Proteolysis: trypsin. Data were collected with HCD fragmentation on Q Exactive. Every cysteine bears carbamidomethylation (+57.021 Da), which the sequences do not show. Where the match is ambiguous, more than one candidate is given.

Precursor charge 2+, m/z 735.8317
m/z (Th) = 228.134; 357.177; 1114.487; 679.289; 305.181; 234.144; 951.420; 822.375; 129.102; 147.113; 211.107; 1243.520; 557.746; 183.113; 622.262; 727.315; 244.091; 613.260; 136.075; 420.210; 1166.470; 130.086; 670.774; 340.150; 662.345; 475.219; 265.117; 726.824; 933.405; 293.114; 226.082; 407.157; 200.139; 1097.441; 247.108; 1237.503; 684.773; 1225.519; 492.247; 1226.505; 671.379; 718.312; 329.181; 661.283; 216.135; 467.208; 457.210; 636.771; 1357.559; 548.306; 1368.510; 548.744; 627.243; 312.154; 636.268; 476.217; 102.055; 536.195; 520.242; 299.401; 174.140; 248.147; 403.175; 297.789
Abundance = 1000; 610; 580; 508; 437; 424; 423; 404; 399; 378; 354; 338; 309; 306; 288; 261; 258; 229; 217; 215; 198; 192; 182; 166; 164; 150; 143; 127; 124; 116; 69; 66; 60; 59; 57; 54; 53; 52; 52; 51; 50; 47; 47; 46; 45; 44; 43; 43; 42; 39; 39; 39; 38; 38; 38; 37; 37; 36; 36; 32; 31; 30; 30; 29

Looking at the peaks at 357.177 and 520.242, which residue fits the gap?
That is a gap of 163.065, so it matches tyrosine (Y) (residue mass 163.063).

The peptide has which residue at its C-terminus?
That is lysine (K).

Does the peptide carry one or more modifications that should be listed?
The answer is no.

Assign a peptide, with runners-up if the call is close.
LNEYECNKDASK (0.99)

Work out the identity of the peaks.
* 228.134 = b2+
* 357.177 = b3+
* 1114.487 = y9+
* 679.289 = y11++
* 305.181 = y3+
* 234.144 = y2+
* 951.420 = y8+
* 822.375 = y7+
* 129.102 = y1-H2O+
* 147.113 = y1+
* 211.107 = b2-NH3+
* 1243.520 = y10+
* 557.746 = y9++
* 622.262 = y10++
* 727.315 = parent-NH3++
* 244.091 = NE internal
* 613.260 = y10-H2O++
* 136.075 = Y immonium
* 420.210 = y4+
* 1166.470 = b9+
* 130.086 = y1-NH3+
* 670.774 = y11-NH3++
* 340.150 = b3-NH3+
* 662.345 = y6+
* 265.117 = EY-CO internal
* 726.824 = parent-H2O++
* 933.405 = y8-H2O+
* 293.114 = EY internal
* 226.082 = NE-H2O internal
* 407.157 = NEY internal
* 200.139 = a2+
* 1097.441 = y9-NH3+
* 1237.503 = b10+
* 1225.519 = y10-H2O+
* 492.247 = a4+
* 1226.505 = y10-NH3+
* 329.181 = a3+
* 216.135 = y2-H2O+
* 467.208 = y8-H2O++
* 1357.559 = y11+
* 548.306 = y5+
* 548.744 = y9-H2O++
* 476.217 = y8++
* 102.055 = E immonium
* 536.195 = NEYE internal
* 520.242 = b4+
* 403.175 = y4-NH3+

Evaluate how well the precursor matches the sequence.
Referenced to the computed m/z of 735.8301, the error is +2.2 ppm.

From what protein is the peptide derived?
ERAP1-like C-terminal domain-containing protein (TRIADDRAFT_55462, B3RUY9, Trichoplax adhaerens), residues 85 to 96.

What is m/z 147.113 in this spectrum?
The ion at m/z 147.113 is y1+, corresponding to the last residue (K), charge 1+.

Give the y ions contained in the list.
y1, y2, y3, y4, y5, y6, y7, y8, y9, y10 and y11.